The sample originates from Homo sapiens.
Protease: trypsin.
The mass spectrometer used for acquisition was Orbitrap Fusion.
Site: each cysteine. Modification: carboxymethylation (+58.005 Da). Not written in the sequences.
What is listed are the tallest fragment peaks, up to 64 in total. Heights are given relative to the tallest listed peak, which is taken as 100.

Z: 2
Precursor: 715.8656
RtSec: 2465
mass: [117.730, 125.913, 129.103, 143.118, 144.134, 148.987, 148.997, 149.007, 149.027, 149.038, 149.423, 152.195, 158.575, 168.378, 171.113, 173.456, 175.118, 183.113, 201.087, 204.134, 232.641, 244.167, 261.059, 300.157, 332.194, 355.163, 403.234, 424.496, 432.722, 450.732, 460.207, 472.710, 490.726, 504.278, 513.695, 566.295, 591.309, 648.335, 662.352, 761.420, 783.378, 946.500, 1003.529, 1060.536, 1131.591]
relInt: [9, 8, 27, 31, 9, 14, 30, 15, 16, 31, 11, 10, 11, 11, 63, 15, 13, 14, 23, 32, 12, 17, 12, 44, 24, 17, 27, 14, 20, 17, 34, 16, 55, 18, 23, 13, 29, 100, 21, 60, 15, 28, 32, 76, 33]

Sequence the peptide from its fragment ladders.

From precursor m/z 715.8656 and charge 2+, the neutral mass comes to 1429.717 Da.

y ions: C-terminus first, starting mass water plus a proton (19.018):
y2 204.134: +185.116 = a gap that could be G + K
y3 332.194: +128.060 = Q
y4 403.234: +71.040 = A
y5 504.278: +101.044 = T
y6 591.309: +87.031 = S
y7 648.335: +57.026 = G
y8 761.420: +113.085 = L/I
y10 946.500: +185.080 = a gap that could be A + N, or G + Q
y11 1003.529: +57.029 = G
y12 1060.536: +57.007 = G
y13 1131.591: +71.055 = A
From the last y ion to the whole peptide (MH+): 299.13 = residues not identified by this step

b ladder, read from the N-terminal end, beginning with a proton (1.007):
b2 171.113: +170.106 = a gap that could be A + V, or G + L/I
b3 300.157: +129.044 = E

So far the sequence reads (170.106 Da)EAGG(185.080 Da)LGSTAQ(185.116 Da), with masses in place of the unread parts. Each L may be isoleucine.

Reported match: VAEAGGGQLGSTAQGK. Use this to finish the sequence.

170.106: VA, 170.106 by calculation
185.080: GQ, 185.080 by calculation
185.116: GK, 185.116 by calculation
Calculated mass 1429.716 Da; observed 1429.717 Da.

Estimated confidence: 99%
Peak identities: 129.103: y1-H2O; 143.118: a2; 171.113: b2; 201.087: int. AE; 204.134: y2; 300.157: b3; 332.194: y3; 403.234: y4; 504.278: y5; 566.295: y13++; 591.309: y6; 648.335: y7; 761.420: y8; 946.500: y10; 1003.529: y11; 1060.536: y12; 1131.591: y13